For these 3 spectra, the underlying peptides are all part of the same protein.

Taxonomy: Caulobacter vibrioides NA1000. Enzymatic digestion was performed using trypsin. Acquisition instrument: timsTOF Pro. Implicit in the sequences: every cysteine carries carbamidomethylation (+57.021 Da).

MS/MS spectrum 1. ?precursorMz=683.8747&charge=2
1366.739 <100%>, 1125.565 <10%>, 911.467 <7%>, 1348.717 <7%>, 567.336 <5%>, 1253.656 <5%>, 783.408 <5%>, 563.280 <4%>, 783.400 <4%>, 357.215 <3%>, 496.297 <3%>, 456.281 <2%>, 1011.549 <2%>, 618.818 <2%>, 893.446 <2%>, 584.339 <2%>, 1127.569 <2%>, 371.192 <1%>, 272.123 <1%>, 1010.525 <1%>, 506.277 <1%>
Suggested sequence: LKDVQTDAHLAR
Certainty: secure
Peak assignments:
357.215: b3
456.281: b4
496.297: y4
563.280: y10^2
567.336: y5
584.339: b5
618.818: y11-NH3^2
783.408: y7
893.446: y8-H2O
911.467: y8
1010.525: y9
1125.565: y10
1253.656: y11
1366.739: precursor

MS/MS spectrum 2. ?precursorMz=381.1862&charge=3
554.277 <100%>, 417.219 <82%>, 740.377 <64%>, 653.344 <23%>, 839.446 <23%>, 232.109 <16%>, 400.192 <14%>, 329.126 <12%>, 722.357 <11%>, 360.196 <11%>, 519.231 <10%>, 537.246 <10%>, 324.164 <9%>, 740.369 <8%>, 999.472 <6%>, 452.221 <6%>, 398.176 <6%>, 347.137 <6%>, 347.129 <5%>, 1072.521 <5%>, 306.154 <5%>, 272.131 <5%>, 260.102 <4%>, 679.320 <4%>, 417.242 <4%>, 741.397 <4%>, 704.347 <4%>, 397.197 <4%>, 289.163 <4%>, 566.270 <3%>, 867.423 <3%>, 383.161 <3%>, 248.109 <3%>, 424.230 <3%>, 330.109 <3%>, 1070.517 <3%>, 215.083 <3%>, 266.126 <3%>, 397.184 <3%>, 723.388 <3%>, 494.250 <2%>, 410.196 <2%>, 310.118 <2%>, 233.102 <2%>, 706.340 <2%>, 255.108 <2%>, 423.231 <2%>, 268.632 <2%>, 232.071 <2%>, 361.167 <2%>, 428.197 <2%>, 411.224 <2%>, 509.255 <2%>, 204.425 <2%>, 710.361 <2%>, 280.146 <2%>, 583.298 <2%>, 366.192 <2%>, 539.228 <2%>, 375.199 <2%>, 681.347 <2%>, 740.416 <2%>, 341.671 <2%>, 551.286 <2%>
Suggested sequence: AACVSVHGANR
Certainty: secure
Peak assignments:
266.126: int HGA
272.131: y2-NH3
289.163: y2
306.154: int SVH-H2O
324.164: int SVH
329.126: int CVS-H2O
347.137: int CVS
360.196: y3
400.192: y4-NH3
411.224: y8-H2O^2
417.219: y4
423.231: int VSVH
537.246: y5-NH3
554.277: y5
653.344: y6
722.357: y7-H2O
740.377: y7
839.446: y8
999.472: y9
1070.517: y10

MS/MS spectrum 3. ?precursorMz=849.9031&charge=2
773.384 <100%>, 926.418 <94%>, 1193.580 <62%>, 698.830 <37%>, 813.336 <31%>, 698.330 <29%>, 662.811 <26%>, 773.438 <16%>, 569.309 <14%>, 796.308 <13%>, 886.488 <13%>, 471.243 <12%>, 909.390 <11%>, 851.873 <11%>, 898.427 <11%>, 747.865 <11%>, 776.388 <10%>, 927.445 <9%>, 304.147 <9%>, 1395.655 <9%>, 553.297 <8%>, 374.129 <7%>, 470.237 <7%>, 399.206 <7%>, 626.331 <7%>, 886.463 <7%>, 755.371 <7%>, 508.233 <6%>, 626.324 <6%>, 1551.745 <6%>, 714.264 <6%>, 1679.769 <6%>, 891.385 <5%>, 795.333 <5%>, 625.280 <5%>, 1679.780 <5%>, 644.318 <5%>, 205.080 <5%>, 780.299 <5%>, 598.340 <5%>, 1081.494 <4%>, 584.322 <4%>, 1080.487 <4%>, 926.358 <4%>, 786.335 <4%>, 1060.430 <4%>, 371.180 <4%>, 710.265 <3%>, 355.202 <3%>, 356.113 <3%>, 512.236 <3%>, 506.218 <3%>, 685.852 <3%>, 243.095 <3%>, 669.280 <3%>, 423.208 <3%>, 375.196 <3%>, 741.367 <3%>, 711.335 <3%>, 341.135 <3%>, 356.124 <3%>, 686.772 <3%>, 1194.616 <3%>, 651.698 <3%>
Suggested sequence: SGDNPDQVIPGLMAVGE
Certainty: secure
Peak assignments:
205.080: y2
304.147: y3
356.124: b4-H2O
374.129: b4
399.206: int PGLM
470.237: int PGLMA
506.218: y5
553.297: int PDQVI
569.309: int PGLMAV
714.264: b7
755.371: y8-H2O
773.384: y8
795.333: b8-H2O
796.308: b8-NH3
813.336: b8
886.463: y9
898.427: a9
909.390: b9-NH3
926.418: b9
1080.487: b11
1081.494: b11 iso1
1193.580: b12
1395.655: b14
1551.745: b16

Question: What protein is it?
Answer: Succinate dehydrogenase flavoprotein subunit (CCNA_03642, A0A0H3CCQ9).

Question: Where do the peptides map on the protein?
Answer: SGDNPDQVIPGLMAVGE (373-389), AACVSVHGANR (390-400), LKDVQTDAHLAR (433-444).

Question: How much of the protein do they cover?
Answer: Covered residues: 40/595 (7%).